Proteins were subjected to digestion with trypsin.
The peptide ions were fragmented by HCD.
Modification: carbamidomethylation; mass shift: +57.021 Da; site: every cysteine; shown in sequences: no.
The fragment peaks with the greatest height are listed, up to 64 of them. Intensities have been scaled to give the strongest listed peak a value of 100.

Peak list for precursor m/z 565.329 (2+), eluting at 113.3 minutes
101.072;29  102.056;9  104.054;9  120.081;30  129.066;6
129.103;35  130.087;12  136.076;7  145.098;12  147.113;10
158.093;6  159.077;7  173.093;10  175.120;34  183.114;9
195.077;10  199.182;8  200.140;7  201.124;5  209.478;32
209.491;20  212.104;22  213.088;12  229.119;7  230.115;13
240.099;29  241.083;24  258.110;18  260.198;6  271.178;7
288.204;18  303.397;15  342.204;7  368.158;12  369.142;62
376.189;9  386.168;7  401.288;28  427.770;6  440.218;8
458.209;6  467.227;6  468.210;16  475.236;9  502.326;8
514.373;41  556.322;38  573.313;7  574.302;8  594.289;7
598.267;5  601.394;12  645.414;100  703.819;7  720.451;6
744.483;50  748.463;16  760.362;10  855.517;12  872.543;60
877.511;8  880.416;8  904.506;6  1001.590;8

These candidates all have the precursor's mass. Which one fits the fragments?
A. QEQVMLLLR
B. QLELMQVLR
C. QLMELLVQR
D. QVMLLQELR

Option: A; peptide: QEQVMLLLR.

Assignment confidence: firm, 99%
Ion assignments: a(1) at 101.072, imm(E) at 102.056, imm(M) at 104.054, y(1)-NH3 at 158.093, y(1) at 175.120, a(2) at 230.115, b(2)-H2O at 240.099, b(2)-NH3 at 241.083, b(2) at 258.110, y(2)-NH3 at 271.178, y(2) at 288.204, b(3)-H2O at 368.158, b(3)-NH3 at 369.142, b(3) at 386.168, y(3) at 401.288, b(4)-H2O at 467.227, b(4)-NH3 at 468.210, y(4) at 514.373, p-H2O(2+) at 556.322, b(5)-H2O at 598.267, y(5) at 645.414, y(6) at 744.483, y(7)-NH3 at 855.517, y(7) at 872.543, y(8) at 1001.590